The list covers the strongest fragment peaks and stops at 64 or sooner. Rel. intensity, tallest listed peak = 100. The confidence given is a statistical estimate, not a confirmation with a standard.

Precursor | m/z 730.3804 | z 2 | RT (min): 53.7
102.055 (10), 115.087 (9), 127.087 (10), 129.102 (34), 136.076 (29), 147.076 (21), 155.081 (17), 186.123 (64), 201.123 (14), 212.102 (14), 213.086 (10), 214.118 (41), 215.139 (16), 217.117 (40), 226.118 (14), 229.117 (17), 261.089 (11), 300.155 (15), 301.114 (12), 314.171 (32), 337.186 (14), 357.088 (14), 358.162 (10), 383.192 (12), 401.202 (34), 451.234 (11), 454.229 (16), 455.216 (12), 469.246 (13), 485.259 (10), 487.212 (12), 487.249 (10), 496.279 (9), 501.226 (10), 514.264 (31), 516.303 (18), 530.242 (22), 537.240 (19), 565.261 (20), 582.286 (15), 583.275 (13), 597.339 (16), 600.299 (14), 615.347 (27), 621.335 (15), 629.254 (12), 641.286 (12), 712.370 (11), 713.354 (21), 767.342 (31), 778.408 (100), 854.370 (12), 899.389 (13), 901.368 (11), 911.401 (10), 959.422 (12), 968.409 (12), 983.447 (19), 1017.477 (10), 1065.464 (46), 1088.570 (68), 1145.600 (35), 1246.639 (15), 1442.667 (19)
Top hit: NVTGPGGVPVQGSKY
Assignment confidence: confident, 99%
Mods: none
Chemical formula: C64H102N18O21
Precursor mass error: -0.3 ppm
Bond coverage: 6 of 14
From protein: Y-box-binding protein 1 (Ybx1, P62960)
Organism: Mus musculus
Observed mass: 1458.746 Da
Order not shown by the fragments: N1-V2, P5-V8, P9-V10, G12-Y15
Assignments: 136.076 (Imm-Y) | 186.123 (a(2)) | 212.102 (int. GPG) | 214.118 (b(2)) | 451.234 (b(5)-H2O) | 454.229 (y(4)) | 565.261 (y(5)-NH3) | 582.286 (y(5)) | 778.408 (y(7)) | 1088.570 (y(11)) | 1145.600 (y(12)) | 1246.639 (y(13))

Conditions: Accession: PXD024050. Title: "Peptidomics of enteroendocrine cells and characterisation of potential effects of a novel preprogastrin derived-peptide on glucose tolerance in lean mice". Source species: Mus musculus. Data were acquired on peptides that had not been treated with a protease. These spectra were measured on Q Exactive.